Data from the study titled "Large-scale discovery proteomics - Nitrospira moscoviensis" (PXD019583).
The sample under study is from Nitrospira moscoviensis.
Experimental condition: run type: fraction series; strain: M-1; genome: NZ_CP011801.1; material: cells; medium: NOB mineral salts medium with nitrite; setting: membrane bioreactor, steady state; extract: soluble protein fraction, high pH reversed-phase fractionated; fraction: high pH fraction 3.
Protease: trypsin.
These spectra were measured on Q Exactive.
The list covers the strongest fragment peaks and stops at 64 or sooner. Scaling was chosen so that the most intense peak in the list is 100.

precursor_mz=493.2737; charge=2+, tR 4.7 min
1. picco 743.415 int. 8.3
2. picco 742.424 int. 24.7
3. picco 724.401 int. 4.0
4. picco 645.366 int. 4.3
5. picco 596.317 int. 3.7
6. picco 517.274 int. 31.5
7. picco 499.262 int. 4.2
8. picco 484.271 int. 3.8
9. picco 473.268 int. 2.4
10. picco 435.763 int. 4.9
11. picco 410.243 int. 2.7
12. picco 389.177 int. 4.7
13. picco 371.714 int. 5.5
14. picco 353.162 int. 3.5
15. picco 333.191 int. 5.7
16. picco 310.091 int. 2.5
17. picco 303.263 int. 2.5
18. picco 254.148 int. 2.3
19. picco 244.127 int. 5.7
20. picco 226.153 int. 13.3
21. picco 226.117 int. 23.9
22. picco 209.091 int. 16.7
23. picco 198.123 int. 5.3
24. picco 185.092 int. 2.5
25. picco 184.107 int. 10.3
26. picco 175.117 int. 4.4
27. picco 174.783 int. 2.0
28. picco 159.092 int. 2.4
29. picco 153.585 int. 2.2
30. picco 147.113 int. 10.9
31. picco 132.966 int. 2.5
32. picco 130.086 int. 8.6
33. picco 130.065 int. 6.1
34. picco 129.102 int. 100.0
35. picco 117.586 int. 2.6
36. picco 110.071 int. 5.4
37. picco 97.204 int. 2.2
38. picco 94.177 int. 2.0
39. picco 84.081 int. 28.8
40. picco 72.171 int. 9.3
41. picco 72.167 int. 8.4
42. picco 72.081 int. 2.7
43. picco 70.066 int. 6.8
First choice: DKPKPSWK
Confidence: 0.99
Formula: C46H72N12O12
Backbone bonds with an ion: 6 of 7
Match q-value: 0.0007
Source protein: DUF4340 domain-containing protein (NITMOv2_1172, A0A0K2G9H5)
Location: 205-212
Measured neutral mass: 984.533 Da
Residues the ladder does not order: P5-S6
Peak labels:
m/z 70.066: imm(P)
m/z 84.081: imm(K-NH3)
m/z 129.102: y1-H2O
m/z 130.086: y1-NH3
m/z 147.113: y1
m/z 159.092: imm(W)
m/z 226.117: b2-H2O
m/z 244.127: b2
m/z 333.191: y2
m/z 371.714: y6^2+
m/z 435.763: y7^2+
m/z 484.271: prec-H2O^2+
m/z 499.262: y4-H2O
m/z 517.274: y4
m/z 596.317: int PKPSW
m/z 645.366: y5
m/z 724.401: y6-H2O
m/z 742.424: y6